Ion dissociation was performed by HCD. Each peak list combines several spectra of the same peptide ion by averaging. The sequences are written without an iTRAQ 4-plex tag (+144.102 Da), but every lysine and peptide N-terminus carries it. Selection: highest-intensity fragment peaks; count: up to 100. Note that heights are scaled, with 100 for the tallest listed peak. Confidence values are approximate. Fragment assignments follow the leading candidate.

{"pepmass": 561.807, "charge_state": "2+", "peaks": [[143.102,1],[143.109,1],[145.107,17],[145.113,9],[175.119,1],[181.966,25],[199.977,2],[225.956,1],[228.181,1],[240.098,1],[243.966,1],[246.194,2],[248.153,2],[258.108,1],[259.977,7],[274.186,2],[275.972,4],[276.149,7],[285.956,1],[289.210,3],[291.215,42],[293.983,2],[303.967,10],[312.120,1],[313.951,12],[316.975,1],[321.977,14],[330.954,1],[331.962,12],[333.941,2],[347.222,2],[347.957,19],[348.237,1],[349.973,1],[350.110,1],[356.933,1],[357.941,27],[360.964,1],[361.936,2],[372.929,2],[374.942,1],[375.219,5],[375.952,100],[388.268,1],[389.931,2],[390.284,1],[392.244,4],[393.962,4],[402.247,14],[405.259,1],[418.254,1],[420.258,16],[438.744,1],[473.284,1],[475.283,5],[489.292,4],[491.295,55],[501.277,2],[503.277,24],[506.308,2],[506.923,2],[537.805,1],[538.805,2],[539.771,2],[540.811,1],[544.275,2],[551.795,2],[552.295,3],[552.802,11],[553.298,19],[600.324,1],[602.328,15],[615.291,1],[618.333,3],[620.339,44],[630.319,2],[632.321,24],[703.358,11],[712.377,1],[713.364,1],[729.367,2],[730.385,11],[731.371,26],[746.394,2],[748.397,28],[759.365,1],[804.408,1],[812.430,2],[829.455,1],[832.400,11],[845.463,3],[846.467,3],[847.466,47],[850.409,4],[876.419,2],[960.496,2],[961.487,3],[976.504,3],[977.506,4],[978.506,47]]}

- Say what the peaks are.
  145.107 cleaved tag
240.098 QE-H2O internal
248.153 a1
258.108 QE internal
274.186 y1-NH3
276.149 b1
291.215 y1
347.222 a2
375.219 b2
402.247 y2-H2O
420.258 y2
473.284 y3-H2O
475.283 a3
491.295 y3
503.277 b3
552.802 p-H2O++
553.298 p-NH3++
602.328 y4-H2O
615.291 b4-NH3
620.339 y4
632.321 b4
703.358 b5
730.385 y5-H2O
731.371 y5-NH3
748.397 y5
804.408 a6
829.455 y6-H2O
832.400 b6
847.466 y6

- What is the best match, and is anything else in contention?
  MVQEAEK (confidence 99%)

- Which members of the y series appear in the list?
  y1, y2, y3, y4, y5 and y6.

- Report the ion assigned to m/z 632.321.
  Peak m/z 632.321 -> b4: the first 4 residues (MVQE), charge 1+.

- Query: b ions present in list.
  b1, b2, b3, b4, b5 and b6.